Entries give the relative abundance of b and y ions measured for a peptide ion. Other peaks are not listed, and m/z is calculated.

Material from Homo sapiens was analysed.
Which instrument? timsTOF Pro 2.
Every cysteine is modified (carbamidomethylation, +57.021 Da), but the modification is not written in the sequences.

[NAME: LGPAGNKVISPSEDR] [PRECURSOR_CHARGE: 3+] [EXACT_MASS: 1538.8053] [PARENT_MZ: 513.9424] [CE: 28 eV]
No. | Mass | Rel. Int. % | annotation
1 | 506.221 | 30 | y4
2 | 510.267 | 49 | b6
3 | 601.312 | 26 | y11(2+)
4 | 603.273 | 100 | y5
5 | 690.305 | 66 | y6
6 | 737.430 | 21 | b8
7 | 803.389 | 21 | y7
8 | 902.458 | 47 | y8
//

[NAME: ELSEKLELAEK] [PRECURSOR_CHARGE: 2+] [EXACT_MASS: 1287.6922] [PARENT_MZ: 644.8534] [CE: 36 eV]
No. | Mass | Rel. Int. % | annotation
1 | 243.134 | 29 | b2
2 | 276.155 | 21 | y2
3 | 330.166 | 49 | b3
4 | 347.193 | 35 | y3
5 | 459.209 | 38 | b4
6 | 460.277 | 46 | y4
7 | 587.304 | 40 | b5
8 | 589.319 | 67 | y5
9 | 700.388 | 40 | b6
10 | 702.403 | 100 | y6
11 | 829.430 | 38 | b7
12 | 830.498 | 48 | y7
13 | 942.514 | 24 | b8
14 | 959.541 | 10 | y8
15 | 1013.551 | 33 | b9
16 | 1046.573 | 58 | y9
17 | 1159.657 | 52 | y10
//

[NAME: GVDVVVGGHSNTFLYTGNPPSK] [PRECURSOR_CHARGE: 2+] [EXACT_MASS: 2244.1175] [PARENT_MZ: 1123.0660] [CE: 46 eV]
No. | Mass | Rel. Int. % | annotation
1 | 331.198 | 34 | y3
2 | 371.193 | 40 | b4
3 | 428.250 | 62 | y4
4 | 569.329 | 18 | b6
5 | 599.315 | 43 | y6
6 | 626.351 | 14 | b7
7 | 683.372 | 30 | b8
8 | 820.431 | 7 | b9
9 | 863.426 | 23 | y8
10 | 1123.578 | 100 | y10
11 | 1269.622 | 6 | b13
12 | 1382.706 | 23 | b14
13 | 1425.701 | 8 | y13
14 | 1562.760 | 7 | y14
15 | 1646.817 | 15 | b16
//